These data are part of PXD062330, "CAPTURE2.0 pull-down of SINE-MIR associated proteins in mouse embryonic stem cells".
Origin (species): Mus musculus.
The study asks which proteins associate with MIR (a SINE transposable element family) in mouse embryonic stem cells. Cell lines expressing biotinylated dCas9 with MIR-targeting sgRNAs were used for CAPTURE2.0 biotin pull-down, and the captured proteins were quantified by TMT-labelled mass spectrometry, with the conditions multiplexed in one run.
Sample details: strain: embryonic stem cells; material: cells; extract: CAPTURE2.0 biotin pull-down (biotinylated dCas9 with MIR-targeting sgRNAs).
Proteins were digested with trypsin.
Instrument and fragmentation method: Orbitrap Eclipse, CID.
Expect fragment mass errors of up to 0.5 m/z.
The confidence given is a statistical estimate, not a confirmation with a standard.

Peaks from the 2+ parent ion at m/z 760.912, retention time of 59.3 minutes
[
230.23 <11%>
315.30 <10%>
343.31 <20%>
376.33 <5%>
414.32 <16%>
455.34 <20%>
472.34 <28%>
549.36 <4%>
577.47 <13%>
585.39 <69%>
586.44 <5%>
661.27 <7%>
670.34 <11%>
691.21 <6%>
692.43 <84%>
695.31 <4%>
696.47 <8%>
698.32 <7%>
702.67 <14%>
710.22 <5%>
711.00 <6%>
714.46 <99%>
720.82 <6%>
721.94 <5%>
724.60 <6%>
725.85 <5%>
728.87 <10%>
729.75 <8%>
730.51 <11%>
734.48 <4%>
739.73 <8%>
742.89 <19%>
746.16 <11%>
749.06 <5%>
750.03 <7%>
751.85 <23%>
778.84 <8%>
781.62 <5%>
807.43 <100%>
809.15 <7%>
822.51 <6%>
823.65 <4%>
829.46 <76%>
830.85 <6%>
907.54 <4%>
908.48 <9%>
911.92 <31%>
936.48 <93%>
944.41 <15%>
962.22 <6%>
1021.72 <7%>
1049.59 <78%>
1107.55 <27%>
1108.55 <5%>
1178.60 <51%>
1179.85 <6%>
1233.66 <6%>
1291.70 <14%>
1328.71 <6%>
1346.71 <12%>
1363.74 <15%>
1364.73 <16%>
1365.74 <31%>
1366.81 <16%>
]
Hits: {"[TMT6plex]-LAYDDEIPSLR": "secure"}
Modifications: a TMT 6/10/11-plex tag on the N-terminus; Monoisotopic mass: 1519.8085 Da; Share of listed intensity explained: 71%; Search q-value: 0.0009; Source protein: Exosome complex exonuclease RRP44 (Dis3, Q9CSH3); Protein positions: 885-895; Neutral mass: 1519.809 Da
Ions assigned:
  472.34 y4
  585.39 y5 +I
  714.46 y6 +E
  829.46 y7 +D
  944.41 y8 +D
  1107.55 y9 +Y
  1178.60 y10 +A
  343.31 b1 +[TMT6plex]-L
  414.32 b2 +A
  577.47 b3 +Y
  692.43 b4 +D
  807.43 b5 +D
  936.48 b6 +E
  1049.59 b7 +I
  1233.66 b9 +PS
  1346.71 b10 +L
  455.34 y4-NH3
  696.47 y6-H2O
  1328.71 b10-H2O
  315.30 a1
  549.36 a3
  908.48 a6
  751.85 precursor-H2O²⁺
  586.44 y5 iso1
  1108.55 y9 iso1